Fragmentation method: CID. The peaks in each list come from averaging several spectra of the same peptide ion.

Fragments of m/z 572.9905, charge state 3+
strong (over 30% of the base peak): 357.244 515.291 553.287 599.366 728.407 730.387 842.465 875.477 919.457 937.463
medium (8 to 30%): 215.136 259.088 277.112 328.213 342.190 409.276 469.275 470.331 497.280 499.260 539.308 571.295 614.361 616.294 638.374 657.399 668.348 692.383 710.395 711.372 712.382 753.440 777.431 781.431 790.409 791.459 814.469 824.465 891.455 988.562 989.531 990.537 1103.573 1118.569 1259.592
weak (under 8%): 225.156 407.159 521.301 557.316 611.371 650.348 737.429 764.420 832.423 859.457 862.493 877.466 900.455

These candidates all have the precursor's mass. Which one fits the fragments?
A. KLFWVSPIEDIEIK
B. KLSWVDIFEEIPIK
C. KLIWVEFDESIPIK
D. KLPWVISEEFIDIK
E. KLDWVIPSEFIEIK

The answer is B. Looking at matched b and y ions, we get 1 for A, 12 for B, 2 for C, 1 for D and 0 for E.

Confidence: firm
Fragment assignments: {"b2-NH3": 225.16, "int EE": 259.09, "int FE": 277.11, "y3": 357.24, "y4": 470.33, "b4-H2O": 497.28, "b4": 515.29, "y5": 599.37, "b5": 614.36, "y6-H2O": 710.40, "b6-H2O": 711.37, "y6": 728.41, "a7": 814.47, "b7-H2O": 824.47, "b7": 842.47, "y7": 875.48, "y8": 988.56, "b8": 989.53, "b8 M+1": 990.54, "y9": 1103.57, "b9": 1118.57}